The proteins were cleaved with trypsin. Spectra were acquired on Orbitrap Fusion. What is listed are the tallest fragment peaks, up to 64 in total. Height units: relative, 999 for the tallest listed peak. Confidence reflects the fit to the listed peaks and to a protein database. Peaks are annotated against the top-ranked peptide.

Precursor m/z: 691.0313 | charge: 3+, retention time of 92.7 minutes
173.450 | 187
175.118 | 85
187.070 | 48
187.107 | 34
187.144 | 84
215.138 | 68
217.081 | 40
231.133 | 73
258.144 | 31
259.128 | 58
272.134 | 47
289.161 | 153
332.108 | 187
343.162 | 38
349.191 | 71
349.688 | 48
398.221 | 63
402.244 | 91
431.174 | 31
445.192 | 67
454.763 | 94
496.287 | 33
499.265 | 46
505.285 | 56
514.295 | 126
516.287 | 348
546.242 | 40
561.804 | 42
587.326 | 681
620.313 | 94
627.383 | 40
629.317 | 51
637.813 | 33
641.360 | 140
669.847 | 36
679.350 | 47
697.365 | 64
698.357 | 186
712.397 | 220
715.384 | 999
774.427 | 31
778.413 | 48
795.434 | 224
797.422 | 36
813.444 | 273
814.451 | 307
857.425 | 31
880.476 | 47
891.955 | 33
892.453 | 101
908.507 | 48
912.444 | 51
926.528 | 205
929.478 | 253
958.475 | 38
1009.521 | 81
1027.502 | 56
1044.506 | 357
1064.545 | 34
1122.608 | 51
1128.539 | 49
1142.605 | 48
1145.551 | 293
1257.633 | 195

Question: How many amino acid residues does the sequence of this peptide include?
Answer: Its length is 19 residues.

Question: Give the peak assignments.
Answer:
  715.384 y6
  587.326 y5
  1044.506 y9
  516.287 y4
  814.451 y7
  1145.551 y10
  813.444 b8
  929.478 y8
  795.434 b8-H2O
  712.397 b7
  926.528 b9
  1257.633 b12
  332.108 internal TDD
  698.357 y6-NH3
  289.161 y2
  641.360 b6
  514.295 b10²⁺
  454.763 b9-H2O²⁺
  620.313 b12-H2O²⁺
  402.244 y3
  175.118 y1
  187.144 internal TL-CO
  215.138 internal TL
  445.192 internal LTDD
  398.221 b8-H2O²⁺
  505.285 b10-H2O²⁺
  912.444 y8-NH3
  629.317 b12²⁺
  1128.539 y10-NH3
  908.507 b9-H2O
  1142.605 b11
  187.070 b2
  272.134 y2-NH3
  499.265 y4-NH3
  217.081 internal TD
  343.162 internal DVQ
  797.422 y7-NH3
  669.847 b13-H2O²⁺
  891.955 b17²⁺
  431.174 internal TDDV

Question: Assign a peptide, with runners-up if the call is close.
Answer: {"GEIKNVATLTDDVQANINR": "99%"}